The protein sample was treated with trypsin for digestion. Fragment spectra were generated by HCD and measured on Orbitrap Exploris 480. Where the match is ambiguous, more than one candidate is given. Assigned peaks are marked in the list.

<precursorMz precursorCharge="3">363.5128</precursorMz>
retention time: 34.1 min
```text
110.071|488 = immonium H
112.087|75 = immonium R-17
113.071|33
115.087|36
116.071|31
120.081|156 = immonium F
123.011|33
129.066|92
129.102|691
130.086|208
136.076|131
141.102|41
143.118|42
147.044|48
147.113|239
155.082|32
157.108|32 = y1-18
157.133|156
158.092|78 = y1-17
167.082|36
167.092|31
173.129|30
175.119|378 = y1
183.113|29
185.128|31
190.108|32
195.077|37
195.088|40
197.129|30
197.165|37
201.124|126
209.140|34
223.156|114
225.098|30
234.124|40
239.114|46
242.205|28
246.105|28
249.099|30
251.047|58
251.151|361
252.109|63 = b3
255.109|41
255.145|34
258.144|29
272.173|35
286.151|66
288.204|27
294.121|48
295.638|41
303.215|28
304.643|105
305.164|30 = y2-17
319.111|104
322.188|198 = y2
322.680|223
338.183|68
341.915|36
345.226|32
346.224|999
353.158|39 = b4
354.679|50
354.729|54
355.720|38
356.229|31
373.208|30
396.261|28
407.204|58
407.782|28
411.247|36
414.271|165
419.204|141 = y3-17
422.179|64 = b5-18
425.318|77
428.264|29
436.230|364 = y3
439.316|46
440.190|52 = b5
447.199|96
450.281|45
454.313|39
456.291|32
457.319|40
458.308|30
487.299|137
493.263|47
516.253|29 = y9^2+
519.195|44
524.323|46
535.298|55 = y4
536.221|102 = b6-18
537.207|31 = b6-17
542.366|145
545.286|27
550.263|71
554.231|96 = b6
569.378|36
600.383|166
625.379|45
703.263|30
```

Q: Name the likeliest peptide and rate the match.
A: GGHTSNVNFR [confident]

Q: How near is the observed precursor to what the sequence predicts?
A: The calculated m/z equals 363.5126; accordingly, the error equals +0.6 ppm.

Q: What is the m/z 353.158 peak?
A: m/z 353.158 corresponds to b4, i.e. the first 4 residues (GGHT), charge 1+.